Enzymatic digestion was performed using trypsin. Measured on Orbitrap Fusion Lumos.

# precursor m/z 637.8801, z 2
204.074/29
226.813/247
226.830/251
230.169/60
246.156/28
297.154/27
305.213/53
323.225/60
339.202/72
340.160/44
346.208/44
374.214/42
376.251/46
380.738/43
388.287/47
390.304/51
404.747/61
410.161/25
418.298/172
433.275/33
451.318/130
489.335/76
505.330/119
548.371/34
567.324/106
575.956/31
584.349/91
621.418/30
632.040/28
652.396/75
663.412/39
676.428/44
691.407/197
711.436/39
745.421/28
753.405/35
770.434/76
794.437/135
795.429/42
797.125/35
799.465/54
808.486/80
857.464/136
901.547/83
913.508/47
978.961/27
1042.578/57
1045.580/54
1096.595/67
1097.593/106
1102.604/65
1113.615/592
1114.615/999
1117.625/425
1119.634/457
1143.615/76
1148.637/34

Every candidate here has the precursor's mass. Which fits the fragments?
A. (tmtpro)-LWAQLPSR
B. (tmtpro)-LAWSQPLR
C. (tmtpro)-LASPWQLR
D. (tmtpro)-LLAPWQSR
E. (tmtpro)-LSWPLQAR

E
Matches among the b and y ions: 2 for A, 3 for B, 3 for C, 2 for D and 9 for E.

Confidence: secure
Ion assignments:
246.156	y2
305.213	tag ion
374.214	y3
390.304	a1
418.298	b1
505.330	b2
567.324	y5-NH3
584.349	y5
663.412	a3
691.407	b3
753.405	y6-NH3
770.434	y6
857.464	y7
901.547	b5
Another precursor seems to contribute: (tmtpro)-ALYFNVPQAGPK(tmtpro) (3+, m/z 638.38): y1 451.318, b2 489.335, y2 548.371, b3 652.396, y4 676.428, b4 799.465, b5 913.508